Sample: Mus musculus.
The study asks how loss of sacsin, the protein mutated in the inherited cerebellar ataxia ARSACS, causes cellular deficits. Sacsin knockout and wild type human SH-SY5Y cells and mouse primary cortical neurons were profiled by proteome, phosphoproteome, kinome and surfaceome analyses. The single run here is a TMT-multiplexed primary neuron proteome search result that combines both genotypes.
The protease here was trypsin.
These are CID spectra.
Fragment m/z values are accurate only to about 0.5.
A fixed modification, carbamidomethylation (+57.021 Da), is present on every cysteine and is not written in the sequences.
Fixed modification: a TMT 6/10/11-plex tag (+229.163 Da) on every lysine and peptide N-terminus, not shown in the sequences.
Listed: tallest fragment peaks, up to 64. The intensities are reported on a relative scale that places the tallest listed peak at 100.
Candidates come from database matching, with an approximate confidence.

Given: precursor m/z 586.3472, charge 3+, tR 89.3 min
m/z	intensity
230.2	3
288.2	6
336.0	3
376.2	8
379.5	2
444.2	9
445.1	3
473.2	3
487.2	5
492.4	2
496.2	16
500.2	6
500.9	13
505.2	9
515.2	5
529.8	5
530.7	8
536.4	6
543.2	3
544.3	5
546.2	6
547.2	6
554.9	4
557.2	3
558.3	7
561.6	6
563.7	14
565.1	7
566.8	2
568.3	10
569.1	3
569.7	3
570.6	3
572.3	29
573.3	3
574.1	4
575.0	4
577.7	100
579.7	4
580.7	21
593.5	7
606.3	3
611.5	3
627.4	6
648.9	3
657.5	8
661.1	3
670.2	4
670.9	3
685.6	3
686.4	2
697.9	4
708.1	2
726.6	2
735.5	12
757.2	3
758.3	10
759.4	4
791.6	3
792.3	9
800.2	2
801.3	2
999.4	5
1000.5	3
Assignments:
288.2: y2
444.2: y4 or b2
500.9: y8++
544.3: y9++
557.2: b3
572.3: y5
573.3: y5 isotope
580.7: parent-H2O+++
735.5: b11++
758.3: y6
759.4: y6 isotope
792.3: b12++
999.4: b7
Sequence: LTLLSNQWQGVIR
Certainty: 0.99
Modified residues: only the fixed ones
Chemical formula: C77[13C]4H134N21[15N]O21
Calculated mass: 1756.0198 Da
Share of listed intensity explained: 28%
Cleavages seen: 7 of 12
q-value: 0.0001
Protein: Nesprin-1 (Syne1, Q6ZWR6)
Taxon: Mus musculus
Stretches of unproven order: L1-L3, N6-Q7, Q9-V11